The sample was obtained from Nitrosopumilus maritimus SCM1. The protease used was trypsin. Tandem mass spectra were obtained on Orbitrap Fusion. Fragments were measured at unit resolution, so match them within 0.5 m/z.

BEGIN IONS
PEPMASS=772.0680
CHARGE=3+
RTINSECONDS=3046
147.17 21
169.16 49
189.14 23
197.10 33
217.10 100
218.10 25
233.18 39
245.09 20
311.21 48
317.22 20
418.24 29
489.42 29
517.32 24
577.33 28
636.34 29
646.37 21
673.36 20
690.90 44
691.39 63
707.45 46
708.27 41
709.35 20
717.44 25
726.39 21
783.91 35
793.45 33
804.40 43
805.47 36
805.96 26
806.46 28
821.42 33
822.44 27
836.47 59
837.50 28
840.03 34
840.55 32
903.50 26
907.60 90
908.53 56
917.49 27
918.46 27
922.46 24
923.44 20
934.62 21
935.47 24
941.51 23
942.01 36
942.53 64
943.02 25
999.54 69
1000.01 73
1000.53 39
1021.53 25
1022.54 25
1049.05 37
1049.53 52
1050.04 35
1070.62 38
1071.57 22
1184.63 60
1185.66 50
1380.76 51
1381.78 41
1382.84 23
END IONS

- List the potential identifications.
  MLYDNALIPVNYAEAFQITK
Conf.: almost certain, 99%

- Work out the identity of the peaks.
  {"a2": 217.10, "y8": 907.60, "y10": 1184.63, "y7": 836.47, "y8 M+1": 908.53, "y12": 1380.76, "y10 M+1": 1185.66, "y6": 707.45, "y12²⁺": 690.90, "b14²⁺ or y14²⁺": 804.40, "y12 M+1": 1381.78, "y9": 1070.62, "b7": 821.42, "y4": 489.42, "y5": 636.34, "y7 M+1": 837.50, "b8-NH3": 917.49, "y9 M+1": 1071.57, "y1": 147.17, "b8": 934.62, "b2": 245.09}